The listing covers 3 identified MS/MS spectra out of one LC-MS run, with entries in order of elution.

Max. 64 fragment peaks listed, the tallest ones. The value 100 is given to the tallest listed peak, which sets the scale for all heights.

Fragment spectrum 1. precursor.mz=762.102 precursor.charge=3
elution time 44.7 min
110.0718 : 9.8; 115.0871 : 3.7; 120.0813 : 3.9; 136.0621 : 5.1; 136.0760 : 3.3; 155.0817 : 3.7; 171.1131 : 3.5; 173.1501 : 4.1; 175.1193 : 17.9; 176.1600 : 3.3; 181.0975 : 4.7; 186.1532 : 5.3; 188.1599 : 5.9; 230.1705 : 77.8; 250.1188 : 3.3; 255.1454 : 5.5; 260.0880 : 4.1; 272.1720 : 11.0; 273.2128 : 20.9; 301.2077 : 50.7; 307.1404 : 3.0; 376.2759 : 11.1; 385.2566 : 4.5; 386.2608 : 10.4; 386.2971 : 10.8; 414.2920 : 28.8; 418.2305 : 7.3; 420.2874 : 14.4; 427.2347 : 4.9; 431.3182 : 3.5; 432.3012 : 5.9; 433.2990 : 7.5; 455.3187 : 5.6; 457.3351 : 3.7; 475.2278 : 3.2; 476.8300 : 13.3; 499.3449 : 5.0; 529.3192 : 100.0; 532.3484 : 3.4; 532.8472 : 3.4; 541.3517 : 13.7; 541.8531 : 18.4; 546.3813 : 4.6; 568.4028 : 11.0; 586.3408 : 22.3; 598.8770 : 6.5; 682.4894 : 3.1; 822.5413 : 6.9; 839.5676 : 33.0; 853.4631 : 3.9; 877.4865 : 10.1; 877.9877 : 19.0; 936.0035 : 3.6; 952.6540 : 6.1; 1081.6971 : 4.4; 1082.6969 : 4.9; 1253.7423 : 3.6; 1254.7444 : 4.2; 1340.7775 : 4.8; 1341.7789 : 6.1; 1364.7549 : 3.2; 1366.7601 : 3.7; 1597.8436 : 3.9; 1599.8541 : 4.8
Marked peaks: 175.1193 y1+ +R; 272.1720 y2+ +P; 385.2566 y3+ +L; 839.5676 y5+ +PK[TMT6plex]; 420.2874 y5++; 952.6540 y6+ +I; 476.8300 y6++; 1081.6971 y7+ +E; 541.3517 y7++; 1253.7423 y9+ +GD; 1340.7775 y10+ +S; 877.4865 y15++; 301.2077 b1+ +[TMT6plex]-A; 414.2920 b2+ +I; 529.3192 b3+ +N[Deamidated]; 586.3408 b4+ +G; 255.1454 y2-NH3+; 822.5413 y5-NH3+; 532.3484 y7-H2O++; 853.4631 b7-H2O+; 273.2128 a1+; 386.2971 a2+; 155.0817 internal-GP; 260.0880 internal-SGD; 455.3187 internal-PK[TMT6plex]; 568.4028 internal-IPK[TMT6plex]; 230.1705 tag ion; 532.8472 y7-H2O++ M+1; 541.8531 y7++ M+1; 877.9877 y15++ M+1; 1082.6969 y7+ M+1; 1254.7444 y9+ M+1; 1341.7789 y10+ M+1
Ranking:
1. [TMT6plex]-AIN[Deamidated]GPTSASGDEIPK[TMT6plex]LPR via the M+2 peak, 90%
Monoisotopic mass: 2281.2684 Da
Matched intensity: 78%
Protein: RNA-binding protein FXR1 (Fxr1, Q61584)
Location: 635-652
Organism: Mus musculus

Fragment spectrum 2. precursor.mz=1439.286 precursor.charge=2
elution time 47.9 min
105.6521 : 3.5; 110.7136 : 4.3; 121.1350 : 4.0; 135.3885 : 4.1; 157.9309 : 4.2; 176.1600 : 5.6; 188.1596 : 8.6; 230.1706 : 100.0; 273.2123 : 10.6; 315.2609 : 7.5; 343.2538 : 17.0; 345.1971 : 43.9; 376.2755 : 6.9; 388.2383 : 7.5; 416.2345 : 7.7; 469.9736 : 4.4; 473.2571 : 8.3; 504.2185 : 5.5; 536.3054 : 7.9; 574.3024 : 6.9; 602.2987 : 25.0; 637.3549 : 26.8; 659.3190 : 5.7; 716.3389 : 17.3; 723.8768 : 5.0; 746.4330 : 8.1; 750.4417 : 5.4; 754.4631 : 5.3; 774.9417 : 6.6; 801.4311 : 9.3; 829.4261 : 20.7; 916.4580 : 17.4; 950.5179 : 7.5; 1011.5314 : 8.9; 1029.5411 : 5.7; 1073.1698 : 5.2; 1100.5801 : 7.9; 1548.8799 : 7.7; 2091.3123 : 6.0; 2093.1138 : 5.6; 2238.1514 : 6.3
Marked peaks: 376.2755 y1+ +K[TMT6plex]; 536.3054 y2+ +C[Carbamidomethyl]; 637.3549 y3+ +T; 750.4417 y4+ +I; 950.5179 y6+ +AE; 1548.8799 y10+; 345.1971 b1+ +[TMT6plex]-D; 416.2345 b2+ +A; 473.2571 b3+ +G; 602.2987 b4+ +E; 659.3190 b5+ +G; 716.3389 b6+ +G; 829.4261 b7+ +L; 916.4580 b8+ +S; 1029.5411 b9+ +L; 1100.5801 b10+ +A; 1011.5314 b9-H2O+; 388.2383 a2+; 574.3024 a4+; 801.4311 a7+; 230.1706 tag ion
Ranking:
1. [TMT6plex]-DAGEGGLSLAVEGPSK[TMT6plex]AEITC[Carbamidomethyl]K[TMT6plex] via the M+1 peak, 99%
Monoisotopic mass: 2875.5570 Da
Matched intensity: 74%
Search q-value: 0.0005
Protein: Filamin-C (Flnc, Q8VHX6)
Location: 1887-1908
Organism: Mus musculus

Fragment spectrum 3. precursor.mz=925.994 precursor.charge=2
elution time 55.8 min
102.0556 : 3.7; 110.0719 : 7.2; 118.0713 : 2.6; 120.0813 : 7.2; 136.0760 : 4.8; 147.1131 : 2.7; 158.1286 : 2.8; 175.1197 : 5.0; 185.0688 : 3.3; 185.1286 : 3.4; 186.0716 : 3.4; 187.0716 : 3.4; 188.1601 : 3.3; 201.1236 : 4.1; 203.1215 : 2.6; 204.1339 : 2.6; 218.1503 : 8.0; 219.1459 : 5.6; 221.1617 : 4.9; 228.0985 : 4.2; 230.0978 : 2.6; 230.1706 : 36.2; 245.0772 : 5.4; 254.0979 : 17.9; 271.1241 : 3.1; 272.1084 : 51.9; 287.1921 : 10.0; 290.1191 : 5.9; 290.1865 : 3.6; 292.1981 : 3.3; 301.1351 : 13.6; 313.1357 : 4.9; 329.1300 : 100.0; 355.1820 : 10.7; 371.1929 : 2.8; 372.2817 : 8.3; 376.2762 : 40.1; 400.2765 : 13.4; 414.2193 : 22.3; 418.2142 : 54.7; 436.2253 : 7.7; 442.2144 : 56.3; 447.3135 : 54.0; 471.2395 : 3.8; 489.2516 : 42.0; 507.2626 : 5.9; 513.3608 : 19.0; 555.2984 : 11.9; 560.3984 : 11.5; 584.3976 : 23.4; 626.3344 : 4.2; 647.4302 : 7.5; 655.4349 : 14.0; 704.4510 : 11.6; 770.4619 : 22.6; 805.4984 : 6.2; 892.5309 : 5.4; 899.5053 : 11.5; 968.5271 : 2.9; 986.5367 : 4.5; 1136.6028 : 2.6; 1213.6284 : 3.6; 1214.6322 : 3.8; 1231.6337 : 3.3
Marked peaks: 175.1197 y1+ +R; 287.1921 b1+ +[TMT6plex]-G; 400.2765 b2+ +I; 513.3608 b3+ +L; 584.3976 b4+ +A; 655.4349 b5+ +A; 770.4619 b6+ +D; 899.5053 b7+ +E; 986.5367 b8+ +S; 968.5271 b8-H2O+; 372.2817 a2+; 102.0556 imm E; 230.1706 tag ion
Ranking:
1. [TMT6plex]-GILAADESVGSM[Oxidation]AK[Succinyl]R via the M+1 peak, 90%
Monoisotopic mass: 1848.9454 Da
Matched intensity: 21%
Protein: Fructose-bisphosphate aldolase C (Aldoc, P05063)
Location: 29-43
Organism: Mus musculus

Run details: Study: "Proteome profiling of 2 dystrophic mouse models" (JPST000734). The sample material stems from Mus musculus. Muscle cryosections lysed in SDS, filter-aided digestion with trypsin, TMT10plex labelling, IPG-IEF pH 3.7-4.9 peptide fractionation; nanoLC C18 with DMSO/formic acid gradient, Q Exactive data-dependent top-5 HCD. Sample conditions: strain: C57BL/6 background; material: tibialis anterior muscle; health: mixed: healthy and Duchenne muscular dystrophy models; time: 16 weeks of age; multiplexed genotypes: wild type, mdx, mdx52 (3 mice each); fraction: IEF fraction 40. Protease used: trypsin. Note that the data were acquired on Q Exactive with HCD fragmentation.